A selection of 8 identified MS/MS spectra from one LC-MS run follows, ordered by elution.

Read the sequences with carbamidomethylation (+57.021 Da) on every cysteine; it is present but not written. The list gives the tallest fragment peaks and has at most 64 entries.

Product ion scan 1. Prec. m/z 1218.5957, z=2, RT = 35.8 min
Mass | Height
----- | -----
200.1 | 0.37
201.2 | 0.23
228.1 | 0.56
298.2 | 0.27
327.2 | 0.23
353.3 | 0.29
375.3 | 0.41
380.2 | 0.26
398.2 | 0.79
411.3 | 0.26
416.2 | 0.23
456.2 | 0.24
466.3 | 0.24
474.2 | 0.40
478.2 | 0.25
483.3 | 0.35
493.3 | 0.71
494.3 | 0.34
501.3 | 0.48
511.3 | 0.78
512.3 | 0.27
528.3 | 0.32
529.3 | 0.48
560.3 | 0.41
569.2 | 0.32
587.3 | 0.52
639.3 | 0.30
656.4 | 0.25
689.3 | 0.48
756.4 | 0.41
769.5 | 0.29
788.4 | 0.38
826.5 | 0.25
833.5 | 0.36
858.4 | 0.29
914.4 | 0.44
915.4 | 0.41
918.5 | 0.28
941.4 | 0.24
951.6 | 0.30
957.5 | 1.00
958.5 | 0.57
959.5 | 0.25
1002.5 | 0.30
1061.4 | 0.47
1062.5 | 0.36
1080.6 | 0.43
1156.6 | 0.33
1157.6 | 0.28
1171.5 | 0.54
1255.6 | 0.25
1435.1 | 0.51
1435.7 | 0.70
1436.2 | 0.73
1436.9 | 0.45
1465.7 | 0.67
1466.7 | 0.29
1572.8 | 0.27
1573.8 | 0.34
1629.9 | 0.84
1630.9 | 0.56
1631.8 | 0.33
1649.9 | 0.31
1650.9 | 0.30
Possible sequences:
1. LVNNSQMAINDGVYEVEGNLEK (prob. 0.90)
Elemental formula: C103H166N28O38S; Calculated mass: 2435.1639 Da; Taxon: Nitrosopumilus maritimus; Residues whose order the peaks leave open: L1-N3, N4-S5, N10-V13, Y14-E15, G18-K22
Ions assigned: [(560.3, "y5"), (689.3, "y6"), (788.4, "y7"), (1080.6, "y9"), (1465.7, "y13"), (1649.9, "y15"), (327.2, "b3"), (528.3, "b5"), (656.4, "b6"), (858.4, "b8"), (511.3, "b5-NH3"), (639.3, "b6-NH3"), (769.5, "b7-H2O"), (512.3, "b5-NH3 isotope"), (1466.7, "y13 isotope"), (1650.9, "y15 isotope")]

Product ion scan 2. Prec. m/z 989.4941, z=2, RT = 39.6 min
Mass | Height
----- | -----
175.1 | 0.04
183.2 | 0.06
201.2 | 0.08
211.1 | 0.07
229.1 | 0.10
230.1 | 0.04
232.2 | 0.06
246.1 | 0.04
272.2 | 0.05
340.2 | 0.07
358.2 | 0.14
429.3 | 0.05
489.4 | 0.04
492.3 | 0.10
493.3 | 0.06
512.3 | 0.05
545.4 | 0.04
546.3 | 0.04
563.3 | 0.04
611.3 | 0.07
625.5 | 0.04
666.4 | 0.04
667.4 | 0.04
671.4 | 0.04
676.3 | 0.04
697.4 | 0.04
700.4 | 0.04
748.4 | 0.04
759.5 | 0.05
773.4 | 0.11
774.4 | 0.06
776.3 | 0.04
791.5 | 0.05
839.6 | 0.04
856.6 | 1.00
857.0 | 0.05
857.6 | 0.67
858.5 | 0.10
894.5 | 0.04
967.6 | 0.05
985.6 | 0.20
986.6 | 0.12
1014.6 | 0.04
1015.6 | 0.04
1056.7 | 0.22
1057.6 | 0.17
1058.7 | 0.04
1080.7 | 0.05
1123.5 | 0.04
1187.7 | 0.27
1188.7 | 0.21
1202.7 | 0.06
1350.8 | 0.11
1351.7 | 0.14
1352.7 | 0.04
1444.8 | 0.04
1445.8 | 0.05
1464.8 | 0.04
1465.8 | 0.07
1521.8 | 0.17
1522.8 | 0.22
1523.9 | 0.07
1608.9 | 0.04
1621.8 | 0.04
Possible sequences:
1. EVEVGNYMAEPPGIFIGR (prob. 0.99)
Elemental formula: C89H136N22O27S; Calculated mass: 1976.9666 Da; Taxon: Nitrosopumilus maritimus; Residues whose order the peaks leave open: E1-V2, P12-I14, F15-I16
Ions assigned: [(175.1, "y1"), (232.2, "y2"), (492.3, "y4"), (759.5, "y7"), (856.6, "y8"), (985.6, "y9"), (1056.7, "y10"), (1187.7, "y11"), (1350.8, "y12"), (1464.8, "y13"), (1521.8, "y14"), (229.1, "b2"), (358.2, "b3"), (791.5, "b7"), (839.6, "y8-NH3"), (967.6, "y9-H2O"), (211.1, "b2-H2O"), (340.2, "b3-H2O"), (611.3, "b6-NH3"), (773.4, "b7-H2O"), (201.2, "a2"), (429.3, "a4"), (894.5, "a8"), (986.6, "y9 isotope"), (1057.6, "y10 isotope"), (1188.7, "y11 isotope")]

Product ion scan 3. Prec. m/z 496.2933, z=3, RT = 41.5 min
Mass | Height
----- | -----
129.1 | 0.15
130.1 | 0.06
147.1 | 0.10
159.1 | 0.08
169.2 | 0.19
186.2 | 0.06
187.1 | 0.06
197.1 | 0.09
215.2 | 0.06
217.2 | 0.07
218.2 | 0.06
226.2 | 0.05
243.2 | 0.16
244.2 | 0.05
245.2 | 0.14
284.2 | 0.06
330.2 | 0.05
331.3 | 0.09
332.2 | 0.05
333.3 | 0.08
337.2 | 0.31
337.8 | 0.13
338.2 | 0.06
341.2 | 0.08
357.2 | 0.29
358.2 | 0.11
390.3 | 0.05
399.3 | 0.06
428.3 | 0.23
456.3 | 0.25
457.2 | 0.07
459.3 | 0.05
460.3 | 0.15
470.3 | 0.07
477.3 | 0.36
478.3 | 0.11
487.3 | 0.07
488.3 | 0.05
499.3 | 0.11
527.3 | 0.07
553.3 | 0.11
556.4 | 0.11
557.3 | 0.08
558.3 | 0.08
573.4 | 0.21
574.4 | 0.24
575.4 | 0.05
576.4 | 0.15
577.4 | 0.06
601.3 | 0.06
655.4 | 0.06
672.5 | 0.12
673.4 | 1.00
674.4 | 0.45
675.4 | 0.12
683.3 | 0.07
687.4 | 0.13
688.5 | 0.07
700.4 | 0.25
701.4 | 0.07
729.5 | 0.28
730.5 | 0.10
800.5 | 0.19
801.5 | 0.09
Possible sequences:
1. NKPFSIAGVLEIAK (prob. 0.99)
Elemental formula: C69H115N17O19; Calculated mass: 1485.8555 Da; Taxon: Nitrosopumilus maritimus; Residues whose order the peaks leave open: N1-K2, P3-F4, S5-I6, I12-A13
Ions assigned: [(147.1, "y1"), (331.3, "y3"), (460.3, "y4"), (573.4, "y5"), (672.5, "y6"), (729.5, "y7"), (800.5, "y8"), (243.2, "b2"), (487.3, "b4"), (687.4, "b6"), (129.1, "y1-H2O"), (655.4, "y6-NH3"), (226.2, "b2-NH3"), (470.3, "b4-NH3"), (215.2, "a2"), (459.3, "a4"), (556.4, "b5-H2O or y5-NH3"), (574.4, "b5 or y11 2+"), (688.5, "b6 isotope"), (730.5, "y7 isotope"), (801.5, "y8 isotope")]

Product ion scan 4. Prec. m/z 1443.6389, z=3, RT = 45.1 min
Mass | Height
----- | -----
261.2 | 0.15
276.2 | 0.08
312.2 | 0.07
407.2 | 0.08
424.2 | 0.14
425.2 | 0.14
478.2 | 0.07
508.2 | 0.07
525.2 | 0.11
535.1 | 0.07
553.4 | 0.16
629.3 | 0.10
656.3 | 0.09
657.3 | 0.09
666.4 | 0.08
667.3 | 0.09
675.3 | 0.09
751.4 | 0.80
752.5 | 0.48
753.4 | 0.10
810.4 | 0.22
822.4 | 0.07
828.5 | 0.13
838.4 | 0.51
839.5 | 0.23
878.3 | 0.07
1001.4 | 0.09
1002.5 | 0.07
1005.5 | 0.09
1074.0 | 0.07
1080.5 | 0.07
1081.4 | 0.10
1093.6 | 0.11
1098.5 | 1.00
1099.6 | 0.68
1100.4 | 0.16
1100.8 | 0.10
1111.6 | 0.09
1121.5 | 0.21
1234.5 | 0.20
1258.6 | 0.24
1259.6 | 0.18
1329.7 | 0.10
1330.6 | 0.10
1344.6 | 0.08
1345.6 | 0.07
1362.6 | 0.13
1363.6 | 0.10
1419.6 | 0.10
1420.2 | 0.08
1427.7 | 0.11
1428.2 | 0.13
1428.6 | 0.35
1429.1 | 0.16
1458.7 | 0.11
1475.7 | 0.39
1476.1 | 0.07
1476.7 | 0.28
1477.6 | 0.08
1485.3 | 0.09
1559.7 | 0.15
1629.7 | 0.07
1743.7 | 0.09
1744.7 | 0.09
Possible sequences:
1. FQDSDGCPDVLQLPISGDADGDGLLNANDACPYSPETYNK (prob. 0.90)
Elemental formula: C183H274N48O70S2; Calculated mass: 4327.8798 Da; Taxon: Nitrosopumilus maritimus; Residues whose order the peaks leave open: F1-Q2, D3-S4, D5-C7, P8-V10, P14-L25, A27-D29, P35-E36, N39-K40
Ions assigned: [(261.2, "y2"), (424.2, "y3"), (525.2, "y4"), (751.4, "y6"), (838.4, "y7"), (1001.4, "y8"), (1098.5, "y9"), (1258.6, "y10"), (1329.7, "y11"), (1629.7, "y14"), (1743.7, "y15"), (276.2, "b2"), (478.2, "b4"), (810.4, "b7"), (1121.5, "b10"), (1234.5, "b11"), (1362.6, "b12"), (1475.7, "b13"), (407.2, "y3-NH3"), (508.2, "y4-NH3"), (1080.5, "y9-H2O"), (1081.4, "y9-NH3"), (1344.6, "b12-H2O"), (1458.7, "b13-NH3"), (1427.7, "y27 2+ or y12-NH3"), (752.5, "y6 isotope"), (839.5, "y7 isotope"), (1002.5, "y8 isotope"), (1099.6, "y9 isotope"), (1259.6, "y10 isotope"), (1330.6, "y11 isotope"), (1363.6, "b12 isotope"), (1744.7, "y15 isotope")]

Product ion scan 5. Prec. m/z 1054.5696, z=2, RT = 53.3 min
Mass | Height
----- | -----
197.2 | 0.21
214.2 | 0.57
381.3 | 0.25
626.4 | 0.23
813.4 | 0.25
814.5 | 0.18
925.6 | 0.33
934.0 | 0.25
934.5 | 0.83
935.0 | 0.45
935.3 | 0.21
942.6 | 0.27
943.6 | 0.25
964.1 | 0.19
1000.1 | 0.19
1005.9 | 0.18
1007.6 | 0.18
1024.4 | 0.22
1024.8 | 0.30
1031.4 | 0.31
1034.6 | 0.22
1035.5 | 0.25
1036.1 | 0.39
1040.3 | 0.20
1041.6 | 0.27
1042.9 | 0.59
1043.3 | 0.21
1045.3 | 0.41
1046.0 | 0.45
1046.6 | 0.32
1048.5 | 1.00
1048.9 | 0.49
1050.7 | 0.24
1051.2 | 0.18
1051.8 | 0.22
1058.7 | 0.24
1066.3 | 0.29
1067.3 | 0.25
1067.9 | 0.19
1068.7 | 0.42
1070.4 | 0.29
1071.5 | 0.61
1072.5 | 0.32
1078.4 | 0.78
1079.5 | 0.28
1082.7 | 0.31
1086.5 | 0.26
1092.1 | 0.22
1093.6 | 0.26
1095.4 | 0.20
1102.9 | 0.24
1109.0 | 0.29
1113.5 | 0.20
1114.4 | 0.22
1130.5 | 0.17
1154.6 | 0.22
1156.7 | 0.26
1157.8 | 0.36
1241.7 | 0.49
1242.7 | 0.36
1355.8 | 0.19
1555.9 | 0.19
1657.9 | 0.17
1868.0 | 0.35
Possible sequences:
1. QIPLTSNLSLVEGDLFFSK (prob. 0.90)
Elemental formula: C97H154N22O30; Calculated mass: 2107.1201 Da; Taxon: Nitrosopumilus maritimus; Residues whose order the peaks leave open: Q1-I2, P3-T5, S6-L8, G13-F16, F17-K19
Ions assigned: [(381.3, "y3"), (813.4, "y7"), (942.6, "y8"), (1041.6, "y9"), (1154.6, "y10"), (1241.7, "y11"), (1555.9, "y14"), (934.0, "y17 2+"), (1024.4, "y9-NH3"), (1050.7, "b10-NH3"), (214.2, "a2"), (1046.0, "precursor-H2O 2+"), (1242.7, "y11 isotope")]

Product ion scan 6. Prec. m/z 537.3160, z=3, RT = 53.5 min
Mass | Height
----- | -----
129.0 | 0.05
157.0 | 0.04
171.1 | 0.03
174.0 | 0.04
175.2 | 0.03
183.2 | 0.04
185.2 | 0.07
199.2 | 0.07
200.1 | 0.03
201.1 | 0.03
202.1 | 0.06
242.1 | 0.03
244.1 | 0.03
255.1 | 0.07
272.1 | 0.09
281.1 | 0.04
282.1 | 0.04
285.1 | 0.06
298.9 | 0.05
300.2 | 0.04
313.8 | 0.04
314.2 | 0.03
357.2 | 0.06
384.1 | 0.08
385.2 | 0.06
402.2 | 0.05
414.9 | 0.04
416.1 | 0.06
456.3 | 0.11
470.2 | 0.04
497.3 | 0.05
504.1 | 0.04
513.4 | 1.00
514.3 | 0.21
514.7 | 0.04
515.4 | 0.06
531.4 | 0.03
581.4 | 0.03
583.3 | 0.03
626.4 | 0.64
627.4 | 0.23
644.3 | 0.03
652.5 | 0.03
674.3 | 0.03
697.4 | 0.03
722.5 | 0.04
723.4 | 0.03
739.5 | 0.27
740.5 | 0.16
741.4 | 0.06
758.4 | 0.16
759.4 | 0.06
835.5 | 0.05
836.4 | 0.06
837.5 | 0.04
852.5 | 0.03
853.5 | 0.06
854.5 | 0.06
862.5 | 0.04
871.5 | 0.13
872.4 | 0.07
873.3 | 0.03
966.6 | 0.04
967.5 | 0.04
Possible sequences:
1. NSTVLENILIGALPR (prob. 0.99)
Elemental formula: C71H124N20O22; Calculated mass: 1608.9199 Da; Taxon: Nitrosopumilus maritimus; Residues whose order the peaks leave open: N1-S2, T3-V4, L5-E6, A12-L13, P14-R15
Ions assigned: [(272.1, "y2"), (456.3, "y4"), (513.4, "y5"), (626.4, "y6"), (739.5, "y7"), (852.5, "y8"), (966.6, "y9"), (202.1, "b2"), (402.2, "b4"), (644.3, "b6"), (758.4, "b7"), (871.5, "b8"), (255.1, "y2-NH3"), (285.1, "b3-H2O"), (384.1, "b4-H2O"), (497.3, "b5-H2O"), (853.5, "b8-H2O"), (514.3, "y5 isotope"), (627.4, "y6 isotope"), (740.5, "y7 isotope"), (759.4, "b7 isotope"), (872.4, "b8 isotope")]

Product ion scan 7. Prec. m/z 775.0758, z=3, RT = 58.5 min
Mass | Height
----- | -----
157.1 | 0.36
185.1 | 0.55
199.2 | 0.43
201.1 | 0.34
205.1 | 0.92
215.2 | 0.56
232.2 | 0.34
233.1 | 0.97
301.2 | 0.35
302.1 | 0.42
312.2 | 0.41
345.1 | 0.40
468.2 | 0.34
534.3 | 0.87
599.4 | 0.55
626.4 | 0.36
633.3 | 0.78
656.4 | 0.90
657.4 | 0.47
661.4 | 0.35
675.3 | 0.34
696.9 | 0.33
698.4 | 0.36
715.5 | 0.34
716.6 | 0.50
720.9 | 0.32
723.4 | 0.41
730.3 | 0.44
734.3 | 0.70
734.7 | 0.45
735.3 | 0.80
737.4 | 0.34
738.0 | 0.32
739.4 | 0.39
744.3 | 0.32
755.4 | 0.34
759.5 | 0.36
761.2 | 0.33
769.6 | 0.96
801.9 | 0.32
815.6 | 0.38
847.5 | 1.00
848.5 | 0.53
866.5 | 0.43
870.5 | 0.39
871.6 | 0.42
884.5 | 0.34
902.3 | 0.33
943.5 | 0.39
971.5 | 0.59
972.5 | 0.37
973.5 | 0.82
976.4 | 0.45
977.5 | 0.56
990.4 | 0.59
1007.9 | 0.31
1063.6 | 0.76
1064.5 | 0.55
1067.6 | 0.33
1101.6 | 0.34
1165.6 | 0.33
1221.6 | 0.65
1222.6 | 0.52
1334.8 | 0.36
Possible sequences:
1. TMITEATQILGTSEITVTTNAK (prob. 0.90)
Elemental formula: C98H171N25O37S; Calculated mass: 2322.1988 Da; Taxon: Nitrosopumilus maritimus; Residues whose order the peaks leave open: T1-M2, I3-I9, G11-T12, T18-K22
Ions assigned: [(534.3, "y5"), (633.3, "y6"), (734.3, "y7"), (847.5, "y8"), (976.4, "y9"), (1063.6, "y10"), (1221.6, "y12"), (1334.8, "y13"), (233.1, "b2"), (739.4, "b14 2+"), (971.5, "b9-H2O"), (205.1, "a2"), (848.5, "y8 isotope"), (972.5, "b9-H2O isotope"), (1064.5, "y10 isotope"), (1222.6, "y12 isotope")]

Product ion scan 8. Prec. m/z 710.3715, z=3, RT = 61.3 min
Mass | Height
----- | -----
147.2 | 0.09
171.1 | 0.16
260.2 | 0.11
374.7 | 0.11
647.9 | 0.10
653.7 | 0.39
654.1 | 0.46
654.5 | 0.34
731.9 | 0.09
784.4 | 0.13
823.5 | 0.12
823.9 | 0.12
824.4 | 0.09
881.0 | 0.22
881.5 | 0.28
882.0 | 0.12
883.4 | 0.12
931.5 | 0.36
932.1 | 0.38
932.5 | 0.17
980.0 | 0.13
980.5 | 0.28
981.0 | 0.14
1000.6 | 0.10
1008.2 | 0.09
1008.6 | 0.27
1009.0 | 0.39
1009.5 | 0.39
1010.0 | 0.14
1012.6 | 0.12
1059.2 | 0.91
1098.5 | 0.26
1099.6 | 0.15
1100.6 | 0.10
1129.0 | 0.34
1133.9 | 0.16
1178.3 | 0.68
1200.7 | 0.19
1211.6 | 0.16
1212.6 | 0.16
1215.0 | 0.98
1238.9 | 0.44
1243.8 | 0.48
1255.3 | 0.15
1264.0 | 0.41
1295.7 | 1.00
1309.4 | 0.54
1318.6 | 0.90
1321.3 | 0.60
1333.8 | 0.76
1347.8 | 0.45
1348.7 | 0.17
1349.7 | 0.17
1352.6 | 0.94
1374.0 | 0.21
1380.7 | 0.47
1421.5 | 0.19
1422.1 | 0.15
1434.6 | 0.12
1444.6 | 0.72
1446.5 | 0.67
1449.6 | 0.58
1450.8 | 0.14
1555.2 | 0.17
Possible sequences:
1. IGPTDALLHLSQVMDDYLK (prob. 0.90)
Elemental formula: C95H153N23O30S; Calculated mass: 2128.0874 Da; Taxon: Nitrosopumilus maritimus; Residues whose order the peaks leave open: A6-H9, S11-Q12, M14-Y17
Ions assigned: [(147.2, "y1"), (260.2, "y2"), (784.4, "y6"), (883.4, "y7"), (1098.5, "y9"), (1211.6, "y10"), (823.5, "y14 2+"), (881.0, "y15 2+"), (931.5, "y16 2+"), (980.5, "y17 2+"), (654.1, "y17 3+"), (1008.6, "y18 2+"), (171.1, "b2"), (1099.6, "y9 isotope")]

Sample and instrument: The sample was obtained from Nitrosopumilus maritimus SCM1. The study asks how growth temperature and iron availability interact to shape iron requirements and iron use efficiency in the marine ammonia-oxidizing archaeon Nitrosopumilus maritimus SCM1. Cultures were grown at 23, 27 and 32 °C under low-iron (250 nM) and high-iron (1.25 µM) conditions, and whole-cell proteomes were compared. Sample conditions: strain: SCM1; material: whole cells; medium: trace metal clean medium with 1 mM ammonia. Digestion was done with trypsin. Measured on Orbitrap Fusion. Fragment m/z values are accurate only to about 0.5.